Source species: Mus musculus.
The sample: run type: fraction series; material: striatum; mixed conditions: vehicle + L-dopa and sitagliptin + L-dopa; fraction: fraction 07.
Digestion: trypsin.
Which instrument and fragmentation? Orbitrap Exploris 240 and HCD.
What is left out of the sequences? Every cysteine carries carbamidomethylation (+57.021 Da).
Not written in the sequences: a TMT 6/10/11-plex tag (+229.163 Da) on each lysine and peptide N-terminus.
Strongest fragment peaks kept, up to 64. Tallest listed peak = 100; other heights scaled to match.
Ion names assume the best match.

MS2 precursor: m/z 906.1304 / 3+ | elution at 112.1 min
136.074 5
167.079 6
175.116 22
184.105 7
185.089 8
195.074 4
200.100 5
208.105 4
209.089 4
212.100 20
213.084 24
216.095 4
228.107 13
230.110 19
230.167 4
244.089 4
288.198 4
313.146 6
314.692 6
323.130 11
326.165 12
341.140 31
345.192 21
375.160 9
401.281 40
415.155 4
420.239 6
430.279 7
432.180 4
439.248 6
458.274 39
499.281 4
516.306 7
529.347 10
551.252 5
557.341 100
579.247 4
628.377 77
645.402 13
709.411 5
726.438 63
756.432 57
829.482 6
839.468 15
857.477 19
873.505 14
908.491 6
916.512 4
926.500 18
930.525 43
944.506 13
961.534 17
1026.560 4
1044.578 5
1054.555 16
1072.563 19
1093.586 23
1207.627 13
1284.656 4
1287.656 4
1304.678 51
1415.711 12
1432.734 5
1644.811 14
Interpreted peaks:
- y1 +R, 175.12
- y2 +L, 288.20
- y3 +L, 401.28
- y4 +D, 516.31
- y6 +PL, 726.44
- y7 +F, 873.51
- y8 +G, 930.53
- y9 +Y, 1093.59
- y10 +N, 1207.63
- y11 +P, 1304.68
- y12 +Q, 1432.73
- y14 +PD, 1644.81
- b1 +D, 345.19
- b2 +L, 458.27
- b3 +V, 557.34
- b4 +A, 628.38
- b5 +Q, 756.43
- b6 +T, 857.48
- b7 +S, 944.51
- b8 +Q, 1072.56
- y4-17, 499.28
- y6-17, 709.41
- y11-17, 1287.66
- y12-17, 1415.71
- b6-18, 839.47
- b7-18, 926.50
- b8-18, 1054.56
- a2, 430.28
- a3, 529.35
- a6, 829.48
- a7, 916.51
- a8, 1044.58
- int. PN-28, 184.11
- int. PD-28, 185.09
- int. AQ, 200.10
- int. PN, 212.10
- int. PD, 213.08
- int. SQ, 216.10
- int. QT, 230.11
- int. DQ, 244.09
- int. SQP, 313.15
- int. PLD, 326.17
- int. QPD, 341.14
- int. PNY, 375.16
- int. PNYG, 432.18
- int. PLDL, 439.25
- int. PNYGF, 579.25
- Imm-Y, 136.07
- intact tag, 230.17
Interpretation: DLVAQTSQPDQPNYGFPLDLLR - almost certain
Chemical formula: C119[13C]4H191N30[15N]O38 | Precursor mass error: -13.9 ppm | Matched intensity: 89% | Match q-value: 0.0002 | Source protein: Protein FAM91A1 (Fam91a1, Q3UVG3) | Residues: 457-478 | Species: Mus musculus